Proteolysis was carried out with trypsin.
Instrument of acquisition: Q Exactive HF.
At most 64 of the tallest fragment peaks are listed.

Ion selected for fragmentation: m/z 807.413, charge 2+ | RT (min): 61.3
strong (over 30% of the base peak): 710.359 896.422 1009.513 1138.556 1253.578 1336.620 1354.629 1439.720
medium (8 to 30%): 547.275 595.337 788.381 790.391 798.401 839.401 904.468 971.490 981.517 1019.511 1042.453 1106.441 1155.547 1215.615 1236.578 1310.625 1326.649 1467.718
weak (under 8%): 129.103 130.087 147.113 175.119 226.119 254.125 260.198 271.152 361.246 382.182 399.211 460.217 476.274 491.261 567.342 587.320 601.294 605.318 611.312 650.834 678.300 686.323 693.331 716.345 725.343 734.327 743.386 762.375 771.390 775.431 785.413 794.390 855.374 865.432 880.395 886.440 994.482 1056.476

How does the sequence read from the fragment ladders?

The uncharged mass of the precursor at m/z 807.413 (2+) is 1612.811 Da.

y ladder (C-terminus first), start = water + proton (19.018):
y1 147.113: +128.095 = K
y2 260.198: +113.085 = L/I
y3 361.246: +101.048 = T
y4 476.274: +115.028 = D
y5 605.318: +129.044 = E
y7 775.431: +170.113 = a gap that may be A + V, or G + L/I (this step gives no order)
y8 904.468: +129.037 = E
y ion 1215.615: +311.147 = a gap that this step does not resolve
Mass difference, last y ion to MH+: 398.20 = a gap that this step does not resolve

b fragments, read from the N-terminus, starting with one proton (1.007):
b2 271.152: +270.145 = a gap that may be N + R (this step gives no order)
b3 399.211: +128.059 = Q
b5 595.337: +196.126 = a gap that may be P + V (this step gives no order)
b6 710.359: +115.022 = D
b7 839.401: +129.042 = E
b8 896.422: +57.021 = G
b9 1009.513: +113.091 = L/I
b10 1138.556: +129.043 = E
b11 1253.578: +115.022 = D
b12 1354.629: +101.051 = T
b13 1467.718: +113.089 = L/I
Remaining mass between the last b ion and MH+ - H2O: 128.09 = K

Sequence with mass gaps: [gap 270.145]Q[gap 196.126]DEGLEDTLK. I and L are not distinguished.

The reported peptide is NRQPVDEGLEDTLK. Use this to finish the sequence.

270.145: NR, 270.144 by calculation
196.126: PV, 196.121 by calculation
Peptide mass: 1612.806 Da (calculated).

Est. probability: 0.99
Assigned peaks:
mz,ion
129.10,y1-H2O+
130.09,y1-NH3+
147.11,y1+
226.12,internal-QP
254.13,b2-NH3+
260.20,y2+
271.15,b2+
361.25,y3+
382.18,b3-NH3+
399.21,b3+
476.27,y4+
567.34,a5+
595.34,b5+
605.32,y5+
693.33,b6-NH3+
710.36,b6+
725.34,b13-H2O++
775.43,y7+
798.40,precursor-H2O++
839.40,b7+
886.44,y8-H2O+
896.42,b8+
904.47,y8+
981.52,a9+
1009.51,b9+
1138.56,b10+
1215.62,y11+
1253.58,b11+
1326.65,y12-NH3+
1336.62,b12-H2O+
1354.63,b12+
1439.72,a13+
1467.72,b13+